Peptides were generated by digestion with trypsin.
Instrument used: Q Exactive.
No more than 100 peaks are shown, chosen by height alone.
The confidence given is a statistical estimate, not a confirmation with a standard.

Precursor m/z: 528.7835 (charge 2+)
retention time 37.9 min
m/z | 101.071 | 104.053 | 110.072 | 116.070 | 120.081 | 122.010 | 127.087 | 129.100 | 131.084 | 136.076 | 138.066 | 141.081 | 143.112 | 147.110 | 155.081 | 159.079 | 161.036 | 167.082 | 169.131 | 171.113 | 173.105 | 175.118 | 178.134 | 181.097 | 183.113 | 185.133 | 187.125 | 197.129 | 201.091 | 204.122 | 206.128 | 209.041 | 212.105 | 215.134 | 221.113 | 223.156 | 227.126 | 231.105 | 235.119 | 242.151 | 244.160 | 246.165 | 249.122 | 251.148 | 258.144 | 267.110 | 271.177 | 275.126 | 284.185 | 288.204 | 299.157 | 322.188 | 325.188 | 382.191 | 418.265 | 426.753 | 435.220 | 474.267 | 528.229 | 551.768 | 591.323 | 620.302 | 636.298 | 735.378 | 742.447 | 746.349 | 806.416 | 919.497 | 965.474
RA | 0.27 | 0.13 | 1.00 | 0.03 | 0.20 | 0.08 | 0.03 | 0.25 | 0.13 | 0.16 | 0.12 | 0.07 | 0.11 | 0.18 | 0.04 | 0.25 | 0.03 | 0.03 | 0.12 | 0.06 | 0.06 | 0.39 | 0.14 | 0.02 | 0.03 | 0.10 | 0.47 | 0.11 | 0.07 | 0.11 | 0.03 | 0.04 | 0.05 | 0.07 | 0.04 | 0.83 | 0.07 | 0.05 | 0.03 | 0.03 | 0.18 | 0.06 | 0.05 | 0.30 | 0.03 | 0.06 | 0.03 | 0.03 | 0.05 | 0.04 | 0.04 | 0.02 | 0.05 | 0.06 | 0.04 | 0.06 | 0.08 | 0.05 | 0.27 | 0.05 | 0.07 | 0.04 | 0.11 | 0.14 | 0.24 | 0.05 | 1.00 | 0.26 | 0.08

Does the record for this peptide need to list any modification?
No.

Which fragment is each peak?
175.118 y1, 591.323 y5, 735.378 y7, 806.416 y8, 919.497 y9, 251.148 b2, 322.188 b3, 223.156 a2, 242.151 internal-IAG, 249.122 internal-FT, 110.072 imm. H, 120.081 imm. F

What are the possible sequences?
HIAGSPFTAR, 99%

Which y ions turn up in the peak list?
y1, y5, y7, y8 and y9.

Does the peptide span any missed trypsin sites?
Count: 0.

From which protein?
Filamin (Q90WF1), residues 1891 to 1900 (other genes whose proteins hold it: 1).

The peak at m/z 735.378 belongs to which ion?
The ion y7 accounts for m/z 735.378: the last 7 residues (GSPFTAR), charge 1+.